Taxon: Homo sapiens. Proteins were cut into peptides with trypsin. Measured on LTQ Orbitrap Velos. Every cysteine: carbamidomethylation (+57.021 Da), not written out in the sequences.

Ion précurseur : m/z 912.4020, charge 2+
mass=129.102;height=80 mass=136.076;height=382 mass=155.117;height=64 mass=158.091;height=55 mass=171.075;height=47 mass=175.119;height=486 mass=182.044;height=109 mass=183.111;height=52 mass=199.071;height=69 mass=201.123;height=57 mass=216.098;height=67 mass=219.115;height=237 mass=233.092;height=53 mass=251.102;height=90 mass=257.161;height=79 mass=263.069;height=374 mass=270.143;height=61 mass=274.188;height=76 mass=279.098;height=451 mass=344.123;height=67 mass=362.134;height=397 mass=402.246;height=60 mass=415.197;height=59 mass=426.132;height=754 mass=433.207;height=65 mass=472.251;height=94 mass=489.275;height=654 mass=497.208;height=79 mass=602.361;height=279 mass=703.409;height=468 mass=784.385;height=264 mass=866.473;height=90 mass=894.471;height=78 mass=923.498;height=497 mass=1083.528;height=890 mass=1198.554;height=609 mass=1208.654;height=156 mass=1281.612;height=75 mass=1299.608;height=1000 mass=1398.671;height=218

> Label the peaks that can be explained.
175.119	y1 +R
274.188	y2 +V
402.246	y3 +Q
489.275	y4 +S
602.361	y5 +I
703.409	y6 +T
866.473	y7 +Y
923.498	y8 +G
1083.528	y9 +C
1198.554	y10 +D
1299.608	y11 +T
1398.671	y12 +V
279.098	b2 +YD
426.132	b3 +M(ox)
158.091	y1-NH3
257.161	y2-NH3
472.251	y4-NH3
362.134	b3-CH4SO
251.102	a2
183.111	internal VT-H2O
201.123	internal VT
216.098	internal SQ
263.069	internal DM(ox)
136.076	immonium Y

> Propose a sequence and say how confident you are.
YDM(ox)VTDCGYTISQVR, 99%

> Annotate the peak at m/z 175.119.
m/z: 175.119 | Ion: y1 | Description: the last residue (R), charge 1+

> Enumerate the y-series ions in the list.
y1, y2, y3, y4, y5, y6, y7, y8, y9, y10, y11 and y12.

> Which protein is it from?
Olfactomedin-like protein 3 (OLFML3, Q9NRN5), residues 129 to 143.